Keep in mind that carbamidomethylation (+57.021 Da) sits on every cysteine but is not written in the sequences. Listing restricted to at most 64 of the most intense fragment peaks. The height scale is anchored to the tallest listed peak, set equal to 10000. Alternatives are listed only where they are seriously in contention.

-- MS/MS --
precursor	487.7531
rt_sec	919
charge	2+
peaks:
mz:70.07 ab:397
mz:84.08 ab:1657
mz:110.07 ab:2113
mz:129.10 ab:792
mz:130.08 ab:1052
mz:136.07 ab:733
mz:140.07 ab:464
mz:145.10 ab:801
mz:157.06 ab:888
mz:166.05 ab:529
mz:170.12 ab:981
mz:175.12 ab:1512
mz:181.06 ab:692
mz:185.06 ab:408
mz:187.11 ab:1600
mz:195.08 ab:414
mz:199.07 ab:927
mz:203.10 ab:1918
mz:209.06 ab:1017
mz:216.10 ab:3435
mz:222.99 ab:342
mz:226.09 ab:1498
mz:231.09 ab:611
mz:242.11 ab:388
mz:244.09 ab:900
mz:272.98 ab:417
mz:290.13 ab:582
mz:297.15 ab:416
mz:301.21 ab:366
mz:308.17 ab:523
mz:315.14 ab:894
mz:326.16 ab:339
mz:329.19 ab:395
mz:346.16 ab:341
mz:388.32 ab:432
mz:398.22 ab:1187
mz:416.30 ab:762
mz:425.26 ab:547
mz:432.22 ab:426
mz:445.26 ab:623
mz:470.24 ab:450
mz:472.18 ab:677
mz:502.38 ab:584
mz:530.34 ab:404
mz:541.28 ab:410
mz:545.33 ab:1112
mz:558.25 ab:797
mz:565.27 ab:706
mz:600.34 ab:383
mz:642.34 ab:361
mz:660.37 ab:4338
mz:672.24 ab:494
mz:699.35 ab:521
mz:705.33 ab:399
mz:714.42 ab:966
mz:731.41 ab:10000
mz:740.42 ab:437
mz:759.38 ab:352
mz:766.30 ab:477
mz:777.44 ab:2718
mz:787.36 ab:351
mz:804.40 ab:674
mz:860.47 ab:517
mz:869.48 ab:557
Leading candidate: NEADELRK
Estimated confidence: moderate
Lower-ranked matches: none
Fragment matches: 731.41 = y6; 660.37 = y5; 216.10 = a2; 84.08 = K-NH3 immonium; 226.09 = b2-H2O; 545.33 = y4; 130.08 = y1-NH3; 244.09 = b2; 315.14 = b3; 129.10 = y1-H2O; 416.30 = y3; 860.47 = y7; 642.34 = y5-H2O

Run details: Taxon: Homo sapiens. Recorded for this sample: strain: HEK293; material: cells; genotype: untransfected (mock); extract: total protein extract, FLAG immunoprecipitate; method: nanoLC-MS/MS, LTQ Orbitrap XL, DDA CID. Protease: trypsin. Acquired with CID fragmentation.